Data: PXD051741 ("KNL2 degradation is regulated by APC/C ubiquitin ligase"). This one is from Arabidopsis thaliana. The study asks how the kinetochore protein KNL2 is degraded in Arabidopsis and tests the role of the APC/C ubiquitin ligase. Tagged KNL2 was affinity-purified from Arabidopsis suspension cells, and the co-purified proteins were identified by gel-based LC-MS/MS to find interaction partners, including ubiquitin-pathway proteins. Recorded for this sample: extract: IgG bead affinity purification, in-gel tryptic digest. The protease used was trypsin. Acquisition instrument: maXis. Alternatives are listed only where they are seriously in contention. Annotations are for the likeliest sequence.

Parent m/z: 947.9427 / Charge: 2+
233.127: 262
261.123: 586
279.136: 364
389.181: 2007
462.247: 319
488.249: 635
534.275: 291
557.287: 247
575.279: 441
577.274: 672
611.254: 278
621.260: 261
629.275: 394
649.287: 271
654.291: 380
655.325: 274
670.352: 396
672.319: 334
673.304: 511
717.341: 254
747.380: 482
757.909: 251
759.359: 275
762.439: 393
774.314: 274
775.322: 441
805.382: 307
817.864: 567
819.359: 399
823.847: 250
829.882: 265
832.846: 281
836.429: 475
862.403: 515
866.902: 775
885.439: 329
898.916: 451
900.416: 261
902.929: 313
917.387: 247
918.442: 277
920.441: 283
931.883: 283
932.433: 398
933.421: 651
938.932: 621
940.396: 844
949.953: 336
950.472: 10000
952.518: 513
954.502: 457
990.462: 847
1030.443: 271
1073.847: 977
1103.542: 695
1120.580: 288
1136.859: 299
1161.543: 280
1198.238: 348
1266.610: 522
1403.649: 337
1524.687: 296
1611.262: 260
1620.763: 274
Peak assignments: 462.247 -> y3 +WTR, 577.274 -> y4 +D, 747.380 -> y6 +GI, 862.403 -> y7 +D, 990.462 -> y8 +Q, 1103.542 -> y9 +I, 1266.610 -> y10 +Y, 1524.687 -> y12 +EE, 629.275 -> b5, 817.864 -> y13-H2O^2+, 775.322 -> b6-NH3, 938.932 -> precursor-H2O^2+
Hits: {"LEQEEYIQDGIDWTR": 0.99}
Modifications: none
Formula: C83H123N21O30
Theoretical neutral mass: 1893.8745 Da
Precursor mass error: -1.9 ppm
Intensity explained: 17%
Backbone bonds with an ion: 8 of 14